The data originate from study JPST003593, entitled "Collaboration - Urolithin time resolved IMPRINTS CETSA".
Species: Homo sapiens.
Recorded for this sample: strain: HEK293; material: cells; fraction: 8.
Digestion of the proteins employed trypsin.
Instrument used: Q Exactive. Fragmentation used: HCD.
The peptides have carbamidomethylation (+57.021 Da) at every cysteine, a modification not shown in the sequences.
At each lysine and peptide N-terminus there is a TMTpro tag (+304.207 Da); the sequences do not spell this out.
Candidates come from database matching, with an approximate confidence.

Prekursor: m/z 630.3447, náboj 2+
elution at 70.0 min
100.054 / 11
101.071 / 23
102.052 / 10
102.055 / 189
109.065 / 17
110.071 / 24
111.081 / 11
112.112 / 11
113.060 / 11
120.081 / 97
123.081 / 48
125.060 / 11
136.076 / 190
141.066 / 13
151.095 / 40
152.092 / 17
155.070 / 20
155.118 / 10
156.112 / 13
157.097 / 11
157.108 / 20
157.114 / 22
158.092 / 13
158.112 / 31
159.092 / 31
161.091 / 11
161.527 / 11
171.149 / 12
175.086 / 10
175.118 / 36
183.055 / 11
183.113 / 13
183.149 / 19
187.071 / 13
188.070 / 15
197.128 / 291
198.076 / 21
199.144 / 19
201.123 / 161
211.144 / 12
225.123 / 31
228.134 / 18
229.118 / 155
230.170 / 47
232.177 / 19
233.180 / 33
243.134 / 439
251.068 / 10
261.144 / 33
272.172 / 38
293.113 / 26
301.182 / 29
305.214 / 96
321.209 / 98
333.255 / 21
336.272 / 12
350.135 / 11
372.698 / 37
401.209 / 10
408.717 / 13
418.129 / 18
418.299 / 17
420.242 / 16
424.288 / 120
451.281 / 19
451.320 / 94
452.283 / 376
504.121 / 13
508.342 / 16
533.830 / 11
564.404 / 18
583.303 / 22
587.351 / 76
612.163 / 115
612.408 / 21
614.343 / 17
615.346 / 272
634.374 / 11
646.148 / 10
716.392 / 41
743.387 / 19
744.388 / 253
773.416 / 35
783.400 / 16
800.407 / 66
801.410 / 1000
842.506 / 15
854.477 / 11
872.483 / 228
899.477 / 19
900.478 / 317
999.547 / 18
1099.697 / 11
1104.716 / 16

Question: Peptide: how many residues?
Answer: The peptide has 8 residues.

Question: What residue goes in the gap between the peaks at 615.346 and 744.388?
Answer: A gap of 129.042 fits glutamate (E), residue mass 129.043.

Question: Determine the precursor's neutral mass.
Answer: 1258.675 Da; that is (m/z − 1.00728) times 2.

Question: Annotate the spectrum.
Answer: 261.144 is y2 +EL | 452.283 is b1 +F | 615.346 is b2 +Y | 744.388 is b3 +E | 801.410 is b4 +G | 900.478 is b5 +V | 999.547 is b6 +V | 243.134 is y2-H2O | 783.400 is b4-H2O | 424.288 is a1 | 587.351 is a2 | 716.392 is a3 | 773.416 is a4 | 872.483 is a5 | 157.097 is internal-GV | 171.149 is internal-VV-CO | 187.071 is internal-EG | 199.144 is internal-VV | 201.123 is internal-VE-CO | 229.118 is internal-VE | 293.113 is internal-YE | 350.135 is internal-YEG | 102.055 is E immonium | 120.081 is F immonium | 136.076 is Y immonium | 305.214 is intact tag

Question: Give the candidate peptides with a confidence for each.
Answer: FYEGVVEL (98%)

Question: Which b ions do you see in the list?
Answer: b1, b2, b3, b4, b5 and b6.